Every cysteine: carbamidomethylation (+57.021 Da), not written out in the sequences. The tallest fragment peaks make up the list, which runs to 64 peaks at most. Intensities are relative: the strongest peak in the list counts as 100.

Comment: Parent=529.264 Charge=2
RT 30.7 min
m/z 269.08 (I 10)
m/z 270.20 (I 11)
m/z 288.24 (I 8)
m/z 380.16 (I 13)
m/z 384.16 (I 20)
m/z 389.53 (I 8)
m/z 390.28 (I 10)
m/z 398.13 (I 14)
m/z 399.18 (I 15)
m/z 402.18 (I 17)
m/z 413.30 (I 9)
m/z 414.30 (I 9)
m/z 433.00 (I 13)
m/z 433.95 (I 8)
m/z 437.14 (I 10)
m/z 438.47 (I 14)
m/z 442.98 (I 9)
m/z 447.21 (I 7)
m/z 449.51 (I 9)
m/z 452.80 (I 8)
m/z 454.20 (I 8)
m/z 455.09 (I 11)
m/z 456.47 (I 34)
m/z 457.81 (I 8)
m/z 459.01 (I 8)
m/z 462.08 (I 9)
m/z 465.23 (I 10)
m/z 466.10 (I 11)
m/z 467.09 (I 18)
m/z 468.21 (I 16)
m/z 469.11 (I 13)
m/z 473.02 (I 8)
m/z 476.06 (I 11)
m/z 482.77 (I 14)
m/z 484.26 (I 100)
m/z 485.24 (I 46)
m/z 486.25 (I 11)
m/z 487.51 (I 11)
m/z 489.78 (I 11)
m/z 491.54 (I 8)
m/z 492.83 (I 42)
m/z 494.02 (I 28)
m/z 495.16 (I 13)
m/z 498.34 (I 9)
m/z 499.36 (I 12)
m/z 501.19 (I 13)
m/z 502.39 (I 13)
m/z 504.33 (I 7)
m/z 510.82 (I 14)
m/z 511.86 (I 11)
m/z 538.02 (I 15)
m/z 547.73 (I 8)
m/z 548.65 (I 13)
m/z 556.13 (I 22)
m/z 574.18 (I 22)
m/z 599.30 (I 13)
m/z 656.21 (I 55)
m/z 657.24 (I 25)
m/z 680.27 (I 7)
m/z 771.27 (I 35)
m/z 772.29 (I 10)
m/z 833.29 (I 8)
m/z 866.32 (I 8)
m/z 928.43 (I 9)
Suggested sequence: AGGTN(deam)GDPVLR - 0.99
Molecular formula: C43H72N14O17
Calculated monoisotopic mass: 1056.5200 Da
Bonds covered: 6 of 10
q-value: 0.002
Source protein: Outer membrane copper receptor OprC (oprC, Q88DI7)
Protein positions: 92-102
Stretches of unproven order: A1-G2, G3-T4, P8-V9, L10-R11
Fragment ions: {"y2": 288.24, "y4": 484.26, "y5": 599.30, "y6": 656.21, "y7": 771.27, "y9^2": 465.23, "b5": 402.18, "b7": 574.18, "b4-H2O": 269.08, "b5-H2O": 384.16, "b7-H2O": 556.13, "b10-NH3": 866.32, "y6+i": 657.24, "y7+i": 772.29}

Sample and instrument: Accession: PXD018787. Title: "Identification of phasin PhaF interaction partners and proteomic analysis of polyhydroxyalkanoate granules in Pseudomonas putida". The sample is from Pseudomonas putida KT2440. Experimental condition: strain: KT2440; material: PHA granules; medium: M63 nitrogen-limited minimal medium with 15 mM sodium octanoate; time: 24 hours; extract: glycerol gradient granule isolation. Protein digestion was performed with trypsin. Peptides were fragmented with CID and the spectra were recorded on LTQ Orbitrap Velos. Fragment masses are of low resolution, good to about 0.5 m/z.